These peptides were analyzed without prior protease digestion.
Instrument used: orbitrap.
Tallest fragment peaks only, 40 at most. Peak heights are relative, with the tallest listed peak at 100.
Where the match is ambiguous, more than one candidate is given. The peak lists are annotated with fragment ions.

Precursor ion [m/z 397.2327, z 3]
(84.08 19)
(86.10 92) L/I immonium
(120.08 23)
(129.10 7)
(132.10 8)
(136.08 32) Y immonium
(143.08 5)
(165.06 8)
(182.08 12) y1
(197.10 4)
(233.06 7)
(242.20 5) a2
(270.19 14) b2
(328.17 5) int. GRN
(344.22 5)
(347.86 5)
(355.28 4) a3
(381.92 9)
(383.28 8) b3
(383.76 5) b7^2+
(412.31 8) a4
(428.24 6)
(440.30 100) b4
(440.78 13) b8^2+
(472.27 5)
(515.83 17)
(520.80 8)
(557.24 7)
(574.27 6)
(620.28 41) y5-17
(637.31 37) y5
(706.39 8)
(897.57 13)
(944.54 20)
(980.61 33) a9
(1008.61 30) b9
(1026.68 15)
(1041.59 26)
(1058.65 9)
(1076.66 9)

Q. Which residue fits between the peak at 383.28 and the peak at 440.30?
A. It works out to 57.02, which fits glycine (G) (residue mass 57.02).

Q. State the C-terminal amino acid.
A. Y (tyrosine).

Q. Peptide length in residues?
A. It contains 10 residues.

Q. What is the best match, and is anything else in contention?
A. RLLGIGRNQY (firm, 99%)

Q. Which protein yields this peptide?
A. Protein FAM91A1 (FAM91A1, Q658Y4), residues 125 to 134.

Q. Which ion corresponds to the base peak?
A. The peak at m/z 440.30 belongs to b4, i.e. the first 4 residues (RLLG), charge 1+.

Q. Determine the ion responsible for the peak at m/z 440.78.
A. m/z 440.78 = b8^2+; the first 8 residues (RLLGIGRN), charge 2+.

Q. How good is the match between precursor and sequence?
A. Theory gives m/z 397.2315; the error is then +3.0 ppm.